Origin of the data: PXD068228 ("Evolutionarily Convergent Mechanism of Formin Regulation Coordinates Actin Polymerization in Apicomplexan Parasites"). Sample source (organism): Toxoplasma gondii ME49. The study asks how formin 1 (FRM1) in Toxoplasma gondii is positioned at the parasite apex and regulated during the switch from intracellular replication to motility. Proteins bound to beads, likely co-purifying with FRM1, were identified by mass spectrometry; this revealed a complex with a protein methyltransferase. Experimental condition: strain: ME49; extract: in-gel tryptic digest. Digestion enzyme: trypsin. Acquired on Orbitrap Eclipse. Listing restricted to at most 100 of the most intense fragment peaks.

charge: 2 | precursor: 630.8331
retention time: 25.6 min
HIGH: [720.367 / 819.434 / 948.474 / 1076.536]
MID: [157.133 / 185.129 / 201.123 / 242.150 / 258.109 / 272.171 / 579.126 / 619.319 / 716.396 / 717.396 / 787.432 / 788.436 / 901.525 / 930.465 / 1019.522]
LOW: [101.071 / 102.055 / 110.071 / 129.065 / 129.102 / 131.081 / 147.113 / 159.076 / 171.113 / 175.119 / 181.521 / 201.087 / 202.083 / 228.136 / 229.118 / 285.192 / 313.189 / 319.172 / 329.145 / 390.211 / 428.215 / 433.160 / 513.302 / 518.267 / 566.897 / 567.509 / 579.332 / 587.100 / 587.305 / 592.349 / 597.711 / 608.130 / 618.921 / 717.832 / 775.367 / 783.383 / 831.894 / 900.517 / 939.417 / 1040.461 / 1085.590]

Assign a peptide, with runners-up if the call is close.
1. ALGAEVTTQAGSR (99%)

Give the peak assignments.
101.071 imm(Q) | 102.055 imm(E) | 129.065 int GA | 157.133 a2 | 171.113 int LG | 175.119 y1 | 185.129 b2 | 201.087 int AE | 201.123 int VT | 229.118 int EV | 242.150 b3 | 258.109 int GAE | 285.192 a4 | 313.189 b4 | 319.172 y3 | 390.211 y4 | 518.267 y5 | 619.319 y6 | 720.367 y7 | 819.434 y8 | 930.465 y9-H2O | 948.474 y9 | 1019.522 y10 | 1076.536 y11

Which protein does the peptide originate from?
Chorein N-terminal domain-containing protein (TGME49_306020, S8F1T0), residues 5615 to 5627.

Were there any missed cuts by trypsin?
There are none.